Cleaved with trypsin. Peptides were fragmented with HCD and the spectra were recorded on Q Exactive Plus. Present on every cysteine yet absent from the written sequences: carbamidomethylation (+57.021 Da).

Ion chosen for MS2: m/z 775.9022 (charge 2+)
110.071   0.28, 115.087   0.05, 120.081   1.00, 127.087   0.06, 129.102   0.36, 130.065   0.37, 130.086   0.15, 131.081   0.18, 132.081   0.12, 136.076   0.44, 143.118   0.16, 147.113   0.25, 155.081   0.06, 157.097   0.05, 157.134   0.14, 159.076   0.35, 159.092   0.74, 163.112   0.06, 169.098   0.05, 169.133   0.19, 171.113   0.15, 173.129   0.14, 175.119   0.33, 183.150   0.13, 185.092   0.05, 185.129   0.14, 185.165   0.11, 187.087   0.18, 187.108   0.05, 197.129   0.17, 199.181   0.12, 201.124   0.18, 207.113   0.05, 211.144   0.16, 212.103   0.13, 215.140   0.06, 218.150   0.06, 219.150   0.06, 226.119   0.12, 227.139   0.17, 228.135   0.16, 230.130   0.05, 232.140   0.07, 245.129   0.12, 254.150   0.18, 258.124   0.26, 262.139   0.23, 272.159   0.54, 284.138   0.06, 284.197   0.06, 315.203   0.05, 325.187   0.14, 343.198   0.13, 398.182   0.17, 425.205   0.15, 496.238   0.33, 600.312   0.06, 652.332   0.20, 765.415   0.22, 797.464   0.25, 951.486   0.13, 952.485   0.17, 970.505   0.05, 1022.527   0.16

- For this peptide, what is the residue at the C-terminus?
  Lysine, symbol K.

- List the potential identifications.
  SALAWAWLGVAYDK
Certainty: 0.99

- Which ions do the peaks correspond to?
  129.102 → y(1)-H2O
130.086 → y(1)-NH3
131.081 → a(2)
136.076 → Imm-Y
147.113 → y(1)
159.076 → b(2)
159.092 → Imm-W
228.135 → int. GVA
254.150 → b(3)-H2O
262.139 → y(2)
272.159 → b(3)
315.203 → a(4)
325.187 → b(4)-H2O
343.198 → b(4)
425.205 → y(3)
496.238 → y(4)
600.312 → b(6)
652.332 → y(6)
765.415 → y(7)
951.486 → y(8)
1022.527 → y(9)

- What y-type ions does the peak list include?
  y1, y2, y3, y4, y6, y7, y8 and y9.

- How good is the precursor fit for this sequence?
  Using the theoretical m/z of 775.9037, one obtains an error of -2.0 ppm.